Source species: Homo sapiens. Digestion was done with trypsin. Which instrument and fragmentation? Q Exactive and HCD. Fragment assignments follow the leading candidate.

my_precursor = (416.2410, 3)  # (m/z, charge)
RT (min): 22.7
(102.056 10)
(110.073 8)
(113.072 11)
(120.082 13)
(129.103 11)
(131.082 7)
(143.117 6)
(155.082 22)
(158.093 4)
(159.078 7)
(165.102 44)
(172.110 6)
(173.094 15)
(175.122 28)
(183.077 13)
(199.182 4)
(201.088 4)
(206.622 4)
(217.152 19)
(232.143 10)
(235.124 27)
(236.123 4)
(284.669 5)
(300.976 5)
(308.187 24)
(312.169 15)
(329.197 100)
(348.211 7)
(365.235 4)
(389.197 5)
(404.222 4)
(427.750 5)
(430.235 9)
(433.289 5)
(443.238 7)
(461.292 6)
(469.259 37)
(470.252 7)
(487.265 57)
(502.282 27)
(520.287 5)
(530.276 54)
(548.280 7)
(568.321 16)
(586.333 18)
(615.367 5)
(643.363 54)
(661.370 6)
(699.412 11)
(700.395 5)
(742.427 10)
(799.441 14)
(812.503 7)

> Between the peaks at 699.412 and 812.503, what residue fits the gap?
They sit 113.091 apart, and that matches leucine or isoleucine (L/I) (residue mass 113.084).

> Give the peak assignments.
y3 (329.20), y5 (487.27), b6-18 (643.36), b5-18 (530.28), y3^2 (165.10), y5-18 (469.26), y1 (175.12), internal PG (155.08), y6 (586.33), y6-18 (568.32), a2 (173.09), y3-17 (312.17), b8-18 (799.44), b2-18 (183.08), y7 (699.41), y2 (232.14), b7-18 (742.43), a1 (102.06), y4 (430.24), immonium H (110.07), internal GT (159.08), y8 (812.50), b5 (548.28), internal GT-28 (131.08), internal PHII (461.29), b6 (661.37), a5 (520.29), y6-18^2 (284.67), y4-18^2 (206.62), b2 (201.09), y1-17 (158.09)

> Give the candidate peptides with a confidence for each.
EAPHIIVGTPGR
Confidence: 0.99
Lower-ranked matches: nothing close

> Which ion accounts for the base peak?
m/z 329.197: y3, the last 3 residues (PGR), charge 1+.

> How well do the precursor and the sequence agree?
By calculation the m/z is 416.2349, which means an error of +14.6 ppm.

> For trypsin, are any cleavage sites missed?
The peptide contains none.

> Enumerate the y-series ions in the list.
y1, y2, y3, y4, y5, y6, y7 and y8.